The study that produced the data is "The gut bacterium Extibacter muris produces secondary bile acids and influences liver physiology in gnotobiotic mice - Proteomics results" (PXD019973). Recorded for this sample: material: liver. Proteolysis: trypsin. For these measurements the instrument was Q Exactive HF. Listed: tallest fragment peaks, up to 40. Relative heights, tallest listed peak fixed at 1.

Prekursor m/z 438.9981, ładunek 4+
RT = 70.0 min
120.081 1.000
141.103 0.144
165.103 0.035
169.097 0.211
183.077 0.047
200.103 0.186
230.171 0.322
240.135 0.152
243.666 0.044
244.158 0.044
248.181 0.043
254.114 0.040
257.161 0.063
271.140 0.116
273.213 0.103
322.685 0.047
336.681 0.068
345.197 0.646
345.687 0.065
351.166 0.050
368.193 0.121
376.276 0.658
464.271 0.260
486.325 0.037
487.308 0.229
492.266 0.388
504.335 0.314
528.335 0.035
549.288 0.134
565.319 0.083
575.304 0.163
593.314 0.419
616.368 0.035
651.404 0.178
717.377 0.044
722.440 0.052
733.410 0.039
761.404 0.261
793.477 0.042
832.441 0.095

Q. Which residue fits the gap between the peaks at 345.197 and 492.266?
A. With a residue mass of 147.068, phenylalanine (F) matches the gap of 147.069.

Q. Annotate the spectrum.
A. 376.276 is y1 +K[TMT6plex], 504.335 is y2 +Q, 651.404 is y3 +F, 722.440 is y4 +A, 793.477 is y5 +A, 345.197 is b1 +[TMT6plex]-D, 492.266 is b2 +F, 593.314 is b3 +T, 761.404 is b5 +PA, 832.441 is b6 +A, 486.325 is y2-H2O, 487.308 is y2-NH3, 244.158 is y2-NH3²⁺, 575.304 is b3-H2O, 464.271 is a2, 565.319 is a3, 733.410 is a5, 141.103 is int PA-CO, 169.097 is int PA, 200.103 is int AQ, 240.135 is int PAA, 271.140 is int AAQ, 368.193 is int PAAQ, 120.081 is imm. F, 230.171 is whole tag

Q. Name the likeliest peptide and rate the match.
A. [TMT6plex]-DFTPAAQAAFQK[TMT6plex] [0.99]

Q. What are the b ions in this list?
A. b1, b2, b3, b5 and b6.

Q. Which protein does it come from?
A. Hemoglobin subunit beta-2 (Hbb-b2, P02089), residues 122 to 133; the same sequence is also encoded elsewhere (other genes: 5).

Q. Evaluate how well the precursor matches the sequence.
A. Calculated m/z 438.9976 implies an error of +1.2 ppm.